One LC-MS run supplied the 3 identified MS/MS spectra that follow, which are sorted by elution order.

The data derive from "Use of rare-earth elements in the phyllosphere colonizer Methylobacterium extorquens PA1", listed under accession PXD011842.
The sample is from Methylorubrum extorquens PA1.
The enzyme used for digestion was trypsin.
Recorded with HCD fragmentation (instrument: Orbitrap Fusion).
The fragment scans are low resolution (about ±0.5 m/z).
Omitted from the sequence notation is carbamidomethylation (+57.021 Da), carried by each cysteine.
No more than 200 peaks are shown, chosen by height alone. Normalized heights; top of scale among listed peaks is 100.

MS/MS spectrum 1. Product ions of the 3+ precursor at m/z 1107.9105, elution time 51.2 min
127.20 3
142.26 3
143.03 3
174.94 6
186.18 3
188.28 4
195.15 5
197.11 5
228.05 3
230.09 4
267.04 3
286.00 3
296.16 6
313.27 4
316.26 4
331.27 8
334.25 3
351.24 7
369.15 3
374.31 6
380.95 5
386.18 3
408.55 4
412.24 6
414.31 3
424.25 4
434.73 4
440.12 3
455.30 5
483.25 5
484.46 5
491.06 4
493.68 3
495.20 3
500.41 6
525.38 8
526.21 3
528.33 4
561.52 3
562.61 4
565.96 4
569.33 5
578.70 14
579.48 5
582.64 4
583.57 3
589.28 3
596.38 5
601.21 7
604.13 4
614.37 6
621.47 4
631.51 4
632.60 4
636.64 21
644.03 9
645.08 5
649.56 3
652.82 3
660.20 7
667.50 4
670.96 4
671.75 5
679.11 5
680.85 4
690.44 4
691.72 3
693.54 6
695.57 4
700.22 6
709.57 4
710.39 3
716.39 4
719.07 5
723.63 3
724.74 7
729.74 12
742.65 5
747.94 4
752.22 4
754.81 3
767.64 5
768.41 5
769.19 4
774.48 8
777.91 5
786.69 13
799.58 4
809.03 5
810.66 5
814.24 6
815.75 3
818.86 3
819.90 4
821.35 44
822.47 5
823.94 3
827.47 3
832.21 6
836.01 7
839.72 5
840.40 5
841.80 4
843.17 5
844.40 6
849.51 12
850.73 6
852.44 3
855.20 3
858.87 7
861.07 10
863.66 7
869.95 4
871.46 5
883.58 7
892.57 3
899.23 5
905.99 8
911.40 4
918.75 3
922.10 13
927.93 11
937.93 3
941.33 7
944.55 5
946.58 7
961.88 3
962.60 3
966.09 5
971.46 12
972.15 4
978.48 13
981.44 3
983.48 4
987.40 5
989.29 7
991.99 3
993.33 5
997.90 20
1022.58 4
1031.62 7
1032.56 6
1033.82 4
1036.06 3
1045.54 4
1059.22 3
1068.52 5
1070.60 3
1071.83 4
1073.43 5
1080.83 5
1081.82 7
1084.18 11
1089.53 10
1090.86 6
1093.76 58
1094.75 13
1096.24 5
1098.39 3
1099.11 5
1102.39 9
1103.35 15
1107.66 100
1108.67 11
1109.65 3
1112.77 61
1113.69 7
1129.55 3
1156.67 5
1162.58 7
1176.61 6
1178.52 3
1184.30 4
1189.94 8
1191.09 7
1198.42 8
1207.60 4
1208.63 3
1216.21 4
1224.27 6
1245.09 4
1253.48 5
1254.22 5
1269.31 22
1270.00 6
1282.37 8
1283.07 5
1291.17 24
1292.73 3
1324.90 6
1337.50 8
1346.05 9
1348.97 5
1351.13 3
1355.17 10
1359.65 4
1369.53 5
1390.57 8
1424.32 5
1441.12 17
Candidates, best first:
* LTVQTAQGQK(+43.01)GPQVTAVNSVDTSTAEAAPPRR (0.85)
Peak identities:
1112.77	y22++
636.64	y12++
1441.12	y28++
578.70	b11++ or y11++
922.10	y18++
971.46	y19++
849.51	y8-H2O+
1390.57	y27++ or b28-H2O++
525.38	y4+
331.27	y2+
1198.42	y23++
174.94	y1+
614.37	b6+
296.16	b3-H2O+
197.11	b2-H2O+
1156.67	y11+
871.46	y17++
667.50	y6+
526.21	y4+ isotope

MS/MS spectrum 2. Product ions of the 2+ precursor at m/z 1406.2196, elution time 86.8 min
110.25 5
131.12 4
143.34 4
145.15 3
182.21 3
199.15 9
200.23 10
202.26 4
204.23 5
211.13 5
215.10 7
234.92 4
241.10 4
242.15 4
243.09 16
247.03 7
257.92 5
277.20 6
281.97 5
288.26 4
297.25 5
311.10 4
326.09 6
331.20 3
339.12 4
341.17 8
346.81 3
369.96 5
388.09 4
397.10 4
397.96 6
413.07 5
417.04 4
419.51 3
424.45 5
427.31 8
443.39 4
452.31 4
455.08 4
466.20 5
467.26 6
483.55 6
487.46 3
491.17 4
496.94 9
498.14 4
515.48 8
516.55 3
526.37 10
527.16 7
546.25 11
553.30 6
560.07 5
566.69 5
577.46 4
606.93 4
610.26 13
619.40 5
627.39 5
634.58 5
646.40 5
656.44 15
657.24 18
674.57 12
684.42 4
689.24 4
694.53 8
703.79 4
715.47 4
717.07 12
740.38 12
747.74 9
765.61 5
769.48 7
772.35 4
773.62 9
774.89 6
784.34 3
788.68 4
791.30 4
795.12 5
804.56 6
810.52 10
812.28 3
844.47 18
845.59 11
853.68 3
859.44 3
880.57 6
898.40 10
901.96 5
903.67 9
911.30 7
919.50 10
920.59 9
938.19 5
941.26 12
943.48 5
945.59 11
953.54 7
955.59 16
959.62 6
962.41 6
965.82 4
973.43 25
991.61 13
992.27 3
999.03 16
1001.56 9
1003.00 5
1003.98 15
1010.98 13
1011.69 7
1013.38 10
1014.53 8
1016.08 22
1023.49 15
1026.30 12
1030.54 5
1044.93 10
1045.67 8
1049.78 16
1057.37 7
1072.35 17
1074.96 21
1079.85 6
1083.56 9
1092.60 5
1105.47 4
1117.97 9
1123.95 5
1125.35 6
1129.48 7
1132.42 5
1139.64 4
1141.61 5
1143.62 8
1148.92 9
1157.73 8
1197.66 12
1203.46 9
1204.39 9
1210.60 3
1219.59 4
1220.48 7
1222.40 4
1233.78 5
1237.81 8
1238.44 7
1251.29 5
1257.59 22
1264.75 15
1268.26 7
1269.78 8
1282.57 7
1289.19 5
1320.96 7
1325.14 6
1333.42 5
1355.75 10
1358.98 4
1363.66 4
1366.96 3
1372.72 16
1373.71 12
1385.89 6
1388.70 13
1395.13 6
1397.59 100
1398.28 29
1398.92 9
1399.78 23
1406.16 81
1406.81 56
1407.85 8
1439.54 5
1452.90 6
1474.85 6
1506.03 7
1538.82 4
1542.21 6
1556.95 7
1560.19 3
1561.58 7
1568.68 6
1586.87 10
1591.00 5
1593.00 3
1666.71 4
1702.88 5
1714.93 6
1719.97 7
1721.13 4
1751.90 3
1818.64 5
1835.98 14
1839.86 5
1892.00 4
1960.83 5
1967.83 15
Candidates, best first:
* QAVSEIYKGDEFASQLAEGLQQVATK with an M+1 precursor (0.98)
Peak identities:
1397.59	precursor-NH3++
973.43	y9+
844.47	y8+
657.24	y6-NH3+
955.59	y9-H2O+
1372.72	y13+
656.44	y6-H2O+
610.26	b6-H2O+
1373.71	y13+ isotope
674.57	y6+
546.25	y5+
845.59	y8+ isotope
1355.75	y13-NH3+
200.23	b2+
919.50	b8+
1148.92	y21++
1203.46	b11-NH3+
1157.73	y11+
769.48	y7-H2O+
1719.97	y16+
1220.48	b11+
1702.88	y16-NH3+
1721.13	y16+ isotope
791.30	b7+
1892.00	y18+
182.21	b2-H2O+

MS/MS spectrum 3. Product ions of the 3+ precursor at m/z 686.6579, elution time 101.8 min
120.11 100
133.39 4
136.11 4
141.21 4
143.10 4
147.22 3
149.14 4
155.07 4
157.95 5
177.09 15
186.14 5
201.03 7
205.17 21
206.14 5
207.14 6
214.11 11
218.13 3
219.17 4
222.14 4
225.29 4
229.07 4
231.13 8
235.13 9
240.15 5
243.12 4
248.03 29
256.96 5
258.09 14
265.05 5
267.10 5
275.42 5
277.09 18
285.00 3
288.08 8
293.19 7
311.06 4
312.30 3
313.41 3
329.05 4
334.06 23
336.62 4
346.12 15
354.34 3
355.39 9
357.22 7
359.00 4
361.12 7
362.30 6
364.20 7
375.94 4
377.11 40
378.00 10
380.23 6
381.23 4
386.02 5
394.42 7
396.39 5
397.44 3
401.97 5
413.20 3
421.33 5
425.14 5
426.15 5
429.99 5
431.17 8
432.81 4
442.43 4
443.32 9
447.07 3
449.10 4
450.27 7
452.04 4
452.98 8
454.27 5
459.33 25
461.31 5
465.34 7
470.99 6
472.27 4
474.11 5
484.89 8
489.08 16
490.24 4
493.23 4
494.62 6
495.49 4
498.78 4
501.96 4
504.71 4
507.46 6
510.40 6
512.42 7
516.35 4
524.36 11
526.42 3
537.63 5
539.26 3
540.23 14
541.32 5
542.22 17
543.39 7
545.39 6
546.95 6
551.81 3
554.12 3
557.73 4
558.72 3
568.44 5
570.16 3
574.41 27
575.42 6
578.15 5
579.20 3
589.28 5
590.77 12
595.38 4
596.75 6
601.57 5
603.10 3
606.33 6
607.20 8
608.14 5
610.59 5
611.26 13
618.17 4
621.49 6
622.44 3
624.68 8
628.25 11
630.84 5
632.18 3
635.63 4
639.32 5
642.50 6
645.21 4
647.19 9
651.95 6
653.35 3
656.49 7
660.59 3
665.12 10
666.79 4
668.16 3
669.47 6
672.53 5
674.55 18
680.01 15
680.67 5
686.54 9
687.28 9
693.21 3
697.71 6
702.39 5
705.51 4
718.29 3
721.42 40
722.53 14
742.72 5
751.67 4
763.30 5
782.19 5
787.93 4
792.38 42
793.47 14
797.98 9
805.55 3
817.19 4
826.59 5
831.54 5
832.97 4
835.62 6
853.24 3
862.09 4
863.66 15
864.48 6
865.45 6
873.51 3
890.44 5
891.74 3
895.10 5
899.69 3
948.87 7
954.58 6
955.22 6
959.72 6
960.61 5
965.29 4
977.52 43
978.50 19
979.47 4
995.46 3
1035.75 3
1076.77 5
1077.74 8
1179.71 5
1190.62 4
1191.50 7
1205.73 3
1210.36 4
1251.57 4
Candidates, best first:
* (+43.01)-GFEYAEQNVNAAFDLAQK (0.90)
Peak identities:
120.11	F immonium
977.52	y9+
792.38	y7+
721.42	y6+
377.11	b3+
248.03	b2+
574.41	y5+
459.33	y4+
978.50	y9+ isotope
489.08	y9++
346.12	y3+
863.66	y8+
258.09	y2-NH3+
793.47	y7+ isotope
722.53	y6+ isotope
540.23	b4+
611.26	b5+
378.00	b3+ isotope
575.42	y5+ isotope
864.48	y8+ isotope
1190.62	y11+
136.11	Y immonium
147.22	y1+